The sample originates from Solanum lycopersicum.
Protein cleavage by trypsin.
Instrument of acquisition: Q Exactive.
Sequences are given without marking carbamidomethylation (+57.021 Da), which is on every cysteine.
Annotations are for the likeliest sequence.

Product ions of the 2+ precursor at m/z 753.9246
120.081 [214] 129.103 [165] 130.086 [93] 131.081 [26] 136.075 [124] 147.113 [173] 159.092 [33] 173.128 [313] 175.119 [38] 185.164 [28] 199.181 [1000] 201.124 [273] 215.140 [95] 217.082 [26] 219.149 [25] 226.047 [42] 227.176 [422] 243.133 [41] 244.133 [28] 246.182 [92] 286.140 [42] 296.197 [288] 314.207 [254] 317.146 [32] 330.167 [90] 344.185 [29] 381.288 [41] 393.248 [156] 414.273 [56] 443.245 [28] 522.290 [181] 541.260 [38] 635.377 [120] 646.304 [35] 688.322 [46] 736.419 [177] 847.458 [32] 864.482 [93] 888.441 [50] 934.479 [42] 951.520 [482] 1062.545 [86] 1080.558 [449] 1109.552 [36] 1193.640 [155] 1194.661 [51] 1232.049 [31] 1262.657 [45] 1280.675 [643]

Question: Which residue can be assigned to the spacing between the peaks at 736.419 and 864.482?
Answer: A difference of 128.063 is observed; it matches glutamine (Q), residue mass 128.059.

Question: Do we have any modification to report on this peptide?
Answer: No, none to report.

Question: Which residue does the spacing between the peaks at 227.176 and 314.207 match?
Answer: Here the gap is 87.031, a match for serine (S) with its residue mass of 87.032.

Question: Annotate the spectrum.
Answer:
mz,ion
199.181,a2+
1280.675,y11+
951.520,y8+
1080.558,y9+
227.176,b2+
173.128,internal LS-CO
296.197,b3-H2O+
201.124,internal LS
314.207,b3+
120.081,Imm-F
522.290,y4+
736.419,y6+
147.113,y1+
129.103,y1-H2O+
393.248,y3+
1193.640,y10+
635.377,y5+
215.140,internal TL
864.482,y7+
130.086,y1-NH3+
246.182,y2+
330.167,internal SLE
1062.545,y9-H2O+
1262.657,y11-H2O+
243.133,internal LE
317.146,internal SQT
847.458,y7-NH3+
344.185,internal TLE
217.082,internal ES

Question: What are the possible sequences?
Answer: LLSLESQTLEFVK - secure

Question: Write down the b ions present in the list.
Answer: b2 and b3.

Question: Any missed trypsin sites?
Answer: No missed cleavages.

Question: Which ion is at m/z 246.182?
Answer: It is y2+ at m/z 246.182: the last 2 residues (VK), charge 1+.